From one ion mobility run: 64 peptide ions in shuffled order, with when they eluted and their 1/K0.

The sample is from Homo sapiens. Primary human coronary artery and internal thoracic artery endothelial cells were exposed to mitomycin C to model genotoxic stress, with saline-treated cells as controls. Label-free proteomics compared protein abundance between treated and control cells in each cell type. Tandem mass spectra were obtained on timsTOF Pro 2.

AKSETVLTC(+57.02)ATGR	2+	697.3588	12.1	0.997
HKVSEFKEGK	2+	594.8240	5.8	0.912
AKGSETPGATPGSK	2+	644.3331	5.9	0.942
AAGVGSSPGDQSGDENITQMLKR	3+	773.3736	29.5	1.008
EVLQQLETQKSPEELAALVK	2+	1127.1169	46.8	1.318
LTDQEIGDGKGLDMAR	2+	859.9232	21.8	1.101
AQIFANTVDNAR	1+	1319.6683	21.1	1.550
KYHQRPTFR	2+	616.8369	6.2	0.940
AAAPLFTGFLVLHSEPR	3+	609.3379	56.5	0.957
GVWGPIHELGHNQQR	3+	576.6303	22.4	0.848
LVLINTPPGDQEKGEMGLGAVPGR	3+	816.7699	41.3	1.097
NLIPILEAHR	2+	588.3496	37.2	0.928
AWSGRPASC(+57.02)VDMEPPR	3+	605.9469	21.3	0.872
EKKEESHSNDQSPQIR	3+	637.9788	6.0	0.835
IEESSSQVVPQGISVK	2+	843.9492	26.6	1.068
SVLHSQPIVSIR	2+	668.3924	24.6	0.997
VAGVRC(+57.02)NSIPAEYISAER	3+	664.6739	35.1	0.927
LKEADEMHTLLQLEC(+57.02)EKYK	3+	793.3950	35.7	1.051
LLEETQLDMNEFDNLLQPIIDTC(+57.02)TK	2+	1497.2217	62.3	1.454
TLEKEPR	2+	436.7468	6.0	0.828
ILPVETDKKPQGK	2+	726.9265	10.4	1.038
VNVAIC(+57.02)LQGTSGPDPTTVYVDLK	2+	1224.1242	51.7	1.353
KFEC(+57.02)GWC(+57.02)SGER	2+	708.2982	13.6	0.964
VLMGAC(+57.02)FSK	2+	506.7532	23.7	0.841
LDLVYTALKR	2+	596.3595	32.8	0.962
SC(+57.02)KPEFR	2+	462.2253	7.4	0.839
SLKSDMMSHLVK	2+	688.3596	22.9	1.040
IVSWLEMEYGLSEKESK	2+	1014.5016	48.3	1.232
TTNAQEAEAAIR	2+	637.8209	13.3	0.908
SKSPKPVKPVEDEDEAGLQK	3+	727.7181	9.8	0.910
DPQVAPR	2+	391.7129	6.8	0.754
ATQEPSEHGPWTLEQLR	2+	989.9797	32.2	1.206
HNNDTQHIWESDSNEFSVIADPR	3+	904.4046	37.5	0.988
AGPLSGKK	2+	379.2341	5.6	0.743
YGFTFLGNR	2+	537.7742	40.0	0.873
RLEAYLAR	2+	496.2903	15.4	0.873
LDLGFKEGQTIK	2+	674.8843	27.7	1.013
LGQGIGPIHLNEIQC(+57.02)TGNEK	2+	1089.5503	35.8	1.225
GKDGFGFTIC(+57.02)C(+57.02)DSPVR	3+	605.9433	34.2	0.833
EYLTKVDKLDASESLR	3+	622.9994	24.1	0.896
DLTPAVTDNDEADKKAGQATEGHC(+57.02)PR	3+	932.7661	13.5	1.101
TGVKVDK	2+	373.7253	5.8	0.734
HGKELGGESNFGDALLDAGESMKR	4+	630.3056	34.7	0.950
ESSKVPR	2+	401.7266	6.5	0.778
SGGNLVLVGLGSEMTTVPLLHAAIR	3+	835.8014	61.0	1.086
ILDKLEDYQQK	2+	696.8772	19.3	1.023
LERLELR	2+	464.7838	16.6	0.823
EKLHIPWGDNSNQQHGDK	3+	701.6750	19.8	0.890
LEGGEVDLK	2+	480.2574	15.6	0.827
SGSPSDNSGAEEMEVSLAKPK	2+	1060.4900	21.9	1.161
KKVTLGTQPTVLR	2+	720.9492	15.5	1.025
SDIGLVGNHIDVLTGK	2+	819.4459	38.8	1.115
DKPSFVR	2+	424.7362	10.1	0.774
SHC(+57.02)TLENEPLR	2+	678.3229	12.3	0.965
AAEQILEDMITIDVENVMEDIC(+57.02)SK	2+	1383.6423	64.2	1.420
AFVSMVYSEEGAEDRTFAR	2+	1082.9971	36.0	1.279
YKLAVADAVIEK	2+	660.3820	29.1	0.998
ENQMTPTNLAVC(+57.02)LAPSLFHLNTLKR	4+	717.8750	58.1	0.928
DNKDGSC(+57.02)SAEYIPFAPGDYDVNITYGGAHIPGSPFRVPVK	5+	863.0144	54.7	1.074
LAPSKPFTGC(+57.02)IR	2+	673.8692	19.1	1.029
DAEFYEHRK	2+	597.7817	8.0	0.927
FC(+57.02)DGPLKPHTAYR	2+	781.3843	13.7	1.061
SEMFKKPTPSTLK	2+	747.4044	14.5	1.025
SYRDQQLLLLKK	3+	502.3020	22.2	0.781